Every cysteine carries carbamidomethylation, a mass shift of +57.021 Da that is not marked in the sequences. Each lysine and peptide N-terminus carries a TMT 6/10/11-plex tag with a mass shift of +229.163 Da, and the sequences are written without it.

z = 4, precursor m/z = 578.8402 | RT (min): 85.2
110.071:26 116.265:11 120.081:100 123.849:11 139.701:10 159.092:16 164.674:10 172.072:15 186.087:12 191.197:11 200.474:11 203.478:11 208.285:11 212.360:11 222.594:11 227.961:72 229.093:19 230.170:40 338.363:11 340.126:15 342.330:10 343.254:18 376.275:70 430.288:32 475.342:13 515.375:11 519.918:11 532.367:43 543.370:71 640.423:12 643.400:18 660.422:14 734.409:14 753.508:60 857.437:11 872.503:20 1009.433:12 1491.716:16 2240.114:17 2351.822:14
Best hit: ISLPIFAQGNGIPDQGVK
Confidence in the match: secure, 99%
Modifications: only the fixed ones
Formula: C100[13C]8H176N24[15N]2O29
Monoisotopic mass: 2311.3306 Da
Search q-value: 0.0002
Species: Drosophila melanogaster
Interpreted peaks:
120.08  F immonium
543.37  b3
376.28  y1
753.51  b5
532.37  y3
230.17  tag ion
430.29  b2
872.50  y6
229.09  GNG internal
343.25  b1
643.40  y4-NH3
172.07  GN internal
660.42  y4
475.34  y2
186.09  QG internal
640.42  b4
515.38  a3

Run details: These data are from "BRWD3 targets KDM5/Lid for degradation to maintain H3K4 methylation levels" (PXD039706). The sample was sourced from Drosophila melanogaster. Recorded for this sample: material: embryos; time: 18-24 h after egg laying; extract: anti-HA immunoprecipitation; mixed conditions: BRWD3-HA IP and Oregon-R control IP, 3 replicates each. The digestion used trypsin. Instrument: Orbitrap Fusion; fragmentation: HCD.